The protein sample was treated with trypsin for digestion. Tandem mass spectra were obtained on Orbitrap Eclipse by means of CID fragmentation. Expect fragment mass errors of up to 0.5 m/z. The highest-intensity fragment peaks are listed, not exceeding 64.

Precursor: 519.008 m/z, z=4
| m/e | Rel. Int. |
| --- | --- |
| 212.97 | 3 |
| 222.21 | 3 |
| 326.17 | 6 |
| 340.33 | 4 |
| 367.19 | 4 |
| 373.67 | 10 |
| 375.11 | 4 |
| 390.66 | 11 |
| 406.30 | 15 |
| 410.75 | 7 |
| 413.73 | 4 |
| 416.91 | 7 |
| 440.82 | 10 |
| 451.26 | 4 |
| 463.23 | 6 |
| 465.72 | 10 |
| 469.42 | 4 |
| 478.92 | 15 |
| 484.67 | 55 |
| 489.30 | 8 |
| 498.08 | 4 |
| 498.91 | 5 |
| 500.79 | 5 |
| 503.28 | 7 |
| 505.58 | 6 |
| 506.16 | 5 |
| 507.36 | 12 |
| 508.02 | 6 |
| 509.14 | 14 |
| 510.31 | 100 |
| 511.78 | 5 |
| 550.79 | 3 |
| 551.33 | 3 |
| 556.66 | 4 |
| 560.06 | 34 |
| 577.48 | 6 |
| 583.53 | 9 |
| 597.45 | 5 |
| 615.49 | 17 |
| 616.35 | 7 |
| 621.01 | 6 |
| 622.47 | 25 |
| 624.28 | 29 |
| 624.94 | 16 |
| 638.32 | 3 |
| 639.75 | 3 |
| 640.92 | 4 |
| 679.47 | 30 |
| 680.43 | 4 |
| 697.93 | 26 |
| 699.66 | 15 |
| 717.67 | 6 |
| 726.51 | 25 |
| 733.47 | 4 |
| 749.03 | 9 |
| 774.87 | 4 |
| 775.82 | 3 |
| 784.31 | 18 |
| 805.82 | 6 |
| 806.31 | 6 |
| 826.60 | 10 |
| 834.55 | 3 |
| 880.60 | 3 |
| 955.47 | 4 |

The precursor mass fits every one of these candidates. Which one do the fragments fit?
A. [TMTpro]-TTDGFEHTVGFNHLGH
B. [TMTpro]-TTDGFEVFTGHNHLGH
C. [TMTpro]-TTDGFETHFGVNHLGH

Result: C, [TMTpro]-TTDGFETHFGVNHLGH. Per candidate, the matched b and y ions number 29 for A, 28 for B and 34 for C.

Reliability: firm
Labelled peaks: 373.67: y10(3+); 406.30: b1; 440.82: y8(2+); 465.72: y12(3+); 484.67: y13(3+); 489.30: b2-H2O; 507.36: b2; 560.06: y10(2+); 577.48: y5; 583.53: b13(3+); 597.45: b8(2+); 622.47: b3; 624.28: y11(2+); 679.47: b4; 680.43: b4 iso1; 697.93: y12(2+); 699.66: b10(2+); 726.51: y13(2+); 733.47: y7; 749.03: b11(2+); 784.31: y14(2+); 826.60: b5; 834.55: y15(2+); 880.60: y8; 955.47: b6